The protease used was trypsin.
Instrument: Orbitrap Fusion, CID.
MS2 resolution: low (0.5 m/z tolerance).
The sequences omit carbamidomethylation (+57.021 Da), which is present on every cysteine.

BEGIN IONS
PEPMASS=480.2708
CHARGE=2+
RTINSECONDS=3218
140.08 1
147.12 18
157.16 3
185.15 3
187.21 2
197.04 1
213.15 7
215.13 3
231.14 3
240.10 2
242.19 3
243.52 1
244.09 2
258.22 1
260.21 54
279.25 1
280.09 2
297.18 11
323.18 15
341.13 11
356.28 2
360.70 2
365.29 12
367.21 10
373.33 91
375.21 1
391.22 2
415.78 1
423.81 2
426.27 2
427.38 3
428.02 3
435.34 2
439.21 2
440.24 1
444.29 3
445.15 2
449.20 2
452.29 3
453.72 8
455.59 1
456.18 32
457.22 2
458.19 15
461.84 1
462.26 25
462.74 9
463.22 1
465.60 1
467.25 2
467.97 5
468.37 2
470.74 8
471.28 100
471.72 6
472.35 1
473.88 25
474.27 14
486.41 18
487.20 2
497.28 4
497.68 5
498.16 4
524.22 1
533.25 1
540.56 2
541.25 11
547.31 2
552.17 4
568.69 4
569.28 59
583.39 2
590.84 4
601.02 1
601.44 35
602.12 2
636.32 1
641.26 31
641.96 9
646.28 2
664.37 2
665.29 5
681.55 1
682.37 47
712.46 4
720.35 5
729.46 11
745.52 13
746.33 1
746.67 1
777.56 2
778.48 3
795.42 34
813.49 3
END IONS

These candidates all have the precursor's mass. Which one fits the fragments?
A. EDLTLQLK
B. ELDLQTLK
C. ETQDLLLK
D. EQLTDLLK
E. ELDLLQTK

C; ETQDLLLK. b and y ions matched: 5 for A, 7 for B, 12 for C, 7 for D and 7 for E.

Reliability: confident
Peaks accounted for: 147.12: y(1); 213.15: b(2)-18; 231.14: b(2); 242.19: y(2)-18; 260.21: y(2); 341.13: b(3)-18; 365.29: y(6)(2+); 373.33: y(3); 456.18: b(4)-18; 468.37: y(4)-18; 471.28: precursor-18(2+); 474.27: b(4); 486.41: y(4); 569.28: b(5)-18; 583.39: y(5)-18; 601.44: y(5); 682.37: b(6)-18; 712.46: y(6)-17; 729.46: y(6); 795.42: b(7)-18